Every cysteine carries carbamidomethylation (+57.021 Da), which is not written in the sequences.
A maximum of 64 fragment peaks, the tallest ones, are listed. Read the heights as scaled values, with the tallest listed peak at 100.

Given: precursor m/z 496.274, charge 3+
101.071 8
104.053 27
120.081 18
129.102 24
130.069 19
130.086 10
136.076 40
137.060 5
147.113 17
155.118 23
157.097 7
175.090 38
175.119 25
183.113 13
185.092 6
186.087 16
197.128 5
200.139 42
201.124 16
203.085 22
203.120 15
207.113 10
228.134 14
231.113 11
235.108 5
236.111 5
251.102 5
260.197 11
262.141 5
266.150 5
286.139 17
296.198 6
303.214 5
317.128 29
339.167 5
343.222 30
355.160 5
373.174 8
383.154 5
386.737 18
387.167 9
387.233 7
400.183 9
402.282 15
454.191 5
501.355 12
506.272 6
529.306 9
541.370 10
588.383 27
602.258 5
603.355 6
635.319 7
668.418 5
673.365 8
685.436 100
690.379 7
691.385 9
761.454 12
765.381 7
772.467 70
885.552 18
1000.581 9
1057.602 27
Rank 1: MANLGDISPSVVKR - 0.99
Monoisotopic mass: 1485.7973 Da | Matched intensity: 64% | Bond coverage: 12 of 13 | Protein match: Flagellar motor switch protein FliG (fliG, A0AAI8MLL3) | Location: 173-186 | Measured neutral mass: 1485.800 Da
Marked peaks: 104.05: Imm-M, 157.10: int SP-CO, 175.09: a2, 175.12: y1, 183.11: int IS-H2O, 185.09: int SP, 186.09: int AN, 200.14: int NL-CO, 201.12: int IS, 203.09: b2, 228.13: int NL, 286.14: int LGD, 303.21: y2, 317.13: b3, 343.22: y6++, 373.17: int GDIS, 386.74: y7++, 400.18: int NLGD, 402.28: y3, 501.36: y4, 529.31: y10++, 588.38: y5, 602.26: b6, 685.44: y6, 772.47: y7, 885.55: y8, 1000.58: y9, 1057.60: y10

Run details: Species: Helicobacter cinaedi CCUG 18818 = ATCC BAA-847. Sample details: strain: ATCC BAA-847. Protease for the digest: trypsin. Spectrometer: Q Exactive HF.